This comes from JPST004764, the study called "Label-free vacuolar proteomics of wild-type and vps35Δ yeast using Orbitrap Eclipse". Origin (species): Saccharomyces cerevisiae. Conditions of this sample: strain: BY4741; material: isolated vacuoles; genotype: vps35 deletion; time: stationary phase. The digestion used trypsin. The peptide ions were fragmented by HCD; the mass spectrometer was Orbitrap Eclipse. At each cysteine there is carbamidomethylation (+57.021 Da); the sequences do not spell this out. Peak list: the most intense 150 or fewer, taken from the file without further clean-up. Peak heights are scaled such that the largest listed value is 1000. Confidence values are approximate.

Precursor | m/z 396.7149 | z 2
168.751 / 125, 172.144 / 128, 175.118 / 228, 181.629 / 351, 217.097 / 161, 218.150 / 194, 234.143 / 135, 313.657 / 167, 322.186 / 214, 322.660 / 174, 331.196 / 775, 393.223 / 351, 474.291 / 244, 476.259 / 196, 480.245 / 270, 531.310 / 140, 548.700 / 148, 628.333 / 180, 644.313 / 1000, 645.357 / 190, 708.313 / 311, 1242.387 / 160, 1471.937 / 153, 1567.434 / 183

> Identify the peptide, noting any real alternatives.
FNSLPSK 95%

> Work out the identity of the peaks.
- y2, 234.143
- y3, 331.196
- y5, 531.310
- y6-NH3, 628.333
- y6, 645.357

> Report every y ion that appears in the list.
y2, y3, y5 and y6.

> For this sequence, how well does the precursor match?
Calculated m/z: 396.7162; error: -3.2 ppm.

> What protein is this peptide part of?
Branchpoint-bridging protein (MSL5, Q12186), residues 47 to 53.

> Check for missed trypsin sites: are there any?
Missed sites: 0.